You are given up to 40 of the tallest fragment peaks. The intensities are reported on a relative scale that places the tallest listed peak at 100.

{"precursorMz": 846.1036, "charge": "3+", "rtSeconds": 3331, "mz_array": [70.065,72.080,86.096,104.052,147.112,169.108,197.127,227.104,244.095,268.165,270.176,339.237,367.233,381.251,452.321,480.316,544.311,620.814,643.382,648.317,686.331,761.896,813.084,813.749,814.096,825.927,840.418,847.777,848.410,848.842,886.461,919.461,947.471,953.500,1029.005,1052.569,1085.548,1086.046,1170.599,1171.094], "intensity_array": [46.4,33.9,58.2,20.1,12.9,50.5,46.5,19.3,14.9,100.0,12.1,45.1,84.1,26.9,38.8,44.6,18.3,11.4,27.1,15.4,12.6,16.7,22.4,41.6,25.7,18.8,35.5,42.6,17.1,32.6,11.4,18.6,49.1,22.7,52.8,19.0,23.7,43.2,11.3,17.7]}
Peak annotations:
147.11: y(1)
840.42: y(7)
953.50: y(8)
1052.57: y(9)
761.90: y(13)²⁺
825.93: y(15)²⁺
947.47: y(18)²⁺
1029.01: y(19)²⁺
1085.55: y(20)²⁺
1170.60: y(22)²⁺
813.08: y(23)³⁺
197.13: b(2)
268.17: b(3)
367.23: b(4)
480.32: b(5)
643.38: b(6)
886.46: b(9)
339.24: a(4)
452.32: a(5)
227.10: int. PE
381.25: int. PAVI
544.31: int. PAVIY
70.07: imm(P)
72.08: imm(V)
86.10: imm(L/I)
104.05: imm(M)
1086.05: y(20)²⁺ M+1
1171.09: y(22)²⁺ M+1
Best match: VPAVIYGGEAGPEMLVLDHNEVVK 0.90
PTMs: none | Formula: C114H182N28O35S | Error: -6.0 ppm | Explained intensity: 77% | Source protein: Large ribosomal subunit protein bL25 (rplY, G4SU82) | Position in protein: 29-52 | Species: Methylotuvimicrobium alcaliphilum | Order not shown by the fragments: G7-E9, A10-G11, P12-L15, D18-V23

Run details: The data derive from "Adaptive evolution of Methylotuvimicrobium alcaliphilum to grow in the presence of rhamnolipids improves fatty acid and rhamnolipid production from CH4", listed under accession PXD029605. Species sampled: Methylotuvimicrobium alcaliphilum 20Z. Sample details: material: cells; medium: Pi medium with methane. The protein sample was treated with trypsin for digestion. Run on 6550 iFunnel Q-TOF LC/MS.